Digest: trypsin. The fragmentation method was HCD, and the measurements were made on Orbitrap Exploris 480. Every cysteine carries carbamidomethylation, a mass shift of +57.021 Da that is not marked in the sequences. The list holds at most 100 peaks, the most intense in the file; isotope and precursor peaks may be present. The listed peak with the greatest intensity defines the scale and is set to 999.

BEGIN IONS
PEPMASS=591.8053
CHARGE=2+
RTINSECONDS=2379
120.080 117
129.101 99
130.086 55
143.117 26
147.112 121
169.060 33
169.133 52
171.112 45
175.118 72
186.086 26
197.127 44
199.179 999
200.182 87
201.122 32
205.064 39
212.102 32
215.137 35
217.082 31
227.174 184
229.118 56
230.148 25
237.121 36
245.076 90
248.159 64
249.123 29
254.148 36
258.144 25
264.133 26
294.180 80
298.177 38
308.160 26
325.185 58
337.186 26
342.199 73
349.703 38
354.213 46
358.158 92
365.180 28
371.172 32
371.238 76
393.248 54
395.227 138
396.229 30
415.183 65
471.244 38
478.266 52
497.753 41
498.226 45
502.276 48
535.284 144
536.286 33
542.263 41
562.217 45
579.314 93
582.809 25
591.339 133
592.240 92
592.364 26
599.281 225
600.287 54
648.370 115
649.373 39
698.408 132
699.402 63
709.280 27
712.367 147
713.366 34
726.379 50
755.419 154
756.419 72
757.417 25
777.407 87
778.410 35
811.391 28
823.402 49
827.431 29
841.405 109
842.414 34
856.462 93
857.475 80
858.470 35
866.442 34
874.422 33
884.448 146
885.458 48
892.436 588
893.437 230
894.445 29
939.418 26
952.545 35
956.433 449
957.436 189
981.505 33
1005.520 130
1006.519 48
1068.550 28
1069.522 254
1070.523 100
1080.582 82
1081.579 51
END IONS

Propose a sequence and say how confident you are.
IIDELGM(ox)FTK (confidence 99%)

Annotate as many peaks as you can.
120.080 imm(F), 129.101 y1-18, 130.086 y1-17, 143.117 int. LG-28, 147.112 y1, 171.112 int. LG, 199.179 a2, 200.182 a2 isotope, 201.122 int. ID-28, 205.064 int. GM(ox), 217.082 int. DE-28, 227.174 b2, 229.118 int. ID, 230.148 y2-18, 245.076 int. DE, 248.159 y2, 249.123 int. FT, 342.199 b3, 358.158 int. IDE, 395.227 y3, 396.229 y3 isotope, 415.183 int. DELG, 471.244 b4, 478.266 y4-64, 535.284 y5-64, 536.286 y5-64 isotope, 542.263 y4, 599.281 y5, 600.287 y5 isotope, 648.370 y6-64, 649.373 y6-64 isotope, 712.367 y6, 713.366 y6 isotope, 777.407 y7-64, 778.410 y7-64 isotope, 823.402 y7-18, 841.405 y7, 842.414 y7 isotope, 892.436 y8-64, 893.437 y8-64 isotope, 894.445 y8-64 2nd isotope, 939.418 y8-17, 956.433 y8, 957.436 y8 isotope, 1005.520 y9-64, 1006.519 y9-64 isotope, 1069.522 y9, 1070.523 y9 isotope